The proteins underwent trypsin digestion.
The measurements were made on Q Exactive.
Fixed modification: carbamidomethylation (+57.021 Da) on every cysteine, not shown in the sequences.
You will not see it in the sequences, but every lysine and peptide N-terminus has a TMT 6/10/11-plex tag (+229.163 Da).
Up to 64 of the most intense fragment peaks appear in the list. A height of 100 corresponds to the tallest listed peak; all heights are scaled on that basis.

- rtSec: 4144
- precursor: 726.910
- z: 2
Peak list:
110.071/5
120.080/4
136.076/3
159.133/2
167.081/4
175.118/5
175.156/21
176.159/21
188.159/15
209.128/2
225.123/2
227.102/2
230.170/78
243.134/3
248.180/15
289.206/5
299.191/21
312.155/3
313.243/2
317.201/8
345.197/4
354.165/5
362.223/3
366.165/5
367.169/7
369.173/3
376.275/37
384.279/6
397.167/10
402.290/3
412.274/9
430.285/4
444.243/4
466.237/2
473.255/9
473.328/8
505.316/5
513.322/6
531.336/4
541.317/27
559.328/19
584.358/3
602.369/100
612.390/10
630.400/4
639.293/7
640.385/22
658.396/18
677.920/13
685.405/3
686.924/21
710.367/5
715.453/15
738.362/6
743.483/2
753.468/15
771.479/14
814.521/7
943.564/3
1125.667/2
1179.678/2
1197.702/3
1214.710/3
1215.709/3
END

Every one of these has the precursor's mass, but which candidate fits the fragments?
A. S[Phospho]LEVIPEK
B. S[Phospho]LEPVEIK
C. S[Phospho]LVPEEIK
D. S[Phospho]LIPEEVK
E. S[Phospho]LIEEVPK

The answer is A. Totals of matched b and y ions: 9 for A, 5 for B, 3 for C, 3 for D and 4 for E.

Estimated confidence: near certain
Assigned peaks: y3 at 602.37, cleaved tag at 230.17, y1 at 376.28, b3-H3PO4 at 541.32, b4-H3PO4 at 640.39, y4 at 715.45, b5-H3PO4 at 753.47, prec-H3PO4²⁺ at 677.92, b1 at 397.17, b2-H3PO4 at 412.27, b3 at 639.29, y5 at 814.52, b4 at 738.36, y2 at 505.32, a4 at 710.37, y3-H2O at 584.36, int LE at 243.13, y6 at 943.56, a1 at 369.17, int PE at 227.10, int LE-H2O at 225.12